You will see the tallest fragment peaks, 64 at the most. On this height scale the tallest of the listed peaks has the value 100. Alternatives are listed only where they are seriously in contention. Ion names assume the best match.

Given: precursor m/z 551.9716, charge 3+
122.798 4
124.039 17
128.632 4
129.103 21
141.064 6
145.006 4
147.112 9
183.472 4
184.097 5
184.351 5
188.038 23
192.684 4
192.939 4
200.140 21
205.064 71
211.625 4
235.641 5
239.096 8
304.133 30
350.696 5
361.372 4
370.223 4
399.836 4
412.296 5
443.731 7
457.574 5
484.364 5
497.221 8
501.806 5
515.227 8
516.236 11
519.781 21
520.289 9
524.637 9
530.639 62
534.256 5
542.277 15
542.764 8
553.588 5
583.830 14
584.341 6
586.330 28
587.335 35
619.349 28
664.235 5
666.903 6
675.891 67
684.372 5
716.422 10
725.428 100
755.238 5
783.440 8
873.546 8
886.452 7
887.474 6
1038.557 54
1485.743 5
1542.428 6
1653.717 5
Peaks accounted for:
y1 +K	147.112
y5	684.372
y6 +V	783.440
y9 +PGT	1038.557
y9 2+	519.781
y10 2+ +K	583.830
y11 2+ +A	619.349
y12 2+ +L	675.891
y13 2+ +V	725.428
b2 +GM[Oxidation]	205.064
b3 +V	304.133
y1-H2O	129.103
y13-H2O 2+	716.422
b2-CH4SO	141.064
p-CH4SO 3+	530.639
internal AK	200.140
internal VLAK	412.296
Putative peptide: GM[Oxidation]VLAKPGTVK[Succinyl]AHTK, probable, 90% or GM[Oxidation]VLAKPGTVKAHTK[Succinyl], unlikely, 5%
These differ only in where the modification sits.
Molecular formula: C72H124N20O22S; Intensity explained: 62%; Bonds covered: 8 of 14; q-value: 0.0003; Protein's organism: Saccharomyces cerevisiae; Neutral mass: 1652.893 Da

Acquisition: The sample was taken from Saccharomyces cerevisiae. Recorded for this sample: material: mitochondria (mitoplasts); genotype: wild type; extract: anti-succinyllysine enrichment. Protease: trypsin. For these measurements the instrument was LTQ Orbitrap Elite and fragmentation was done by HCD.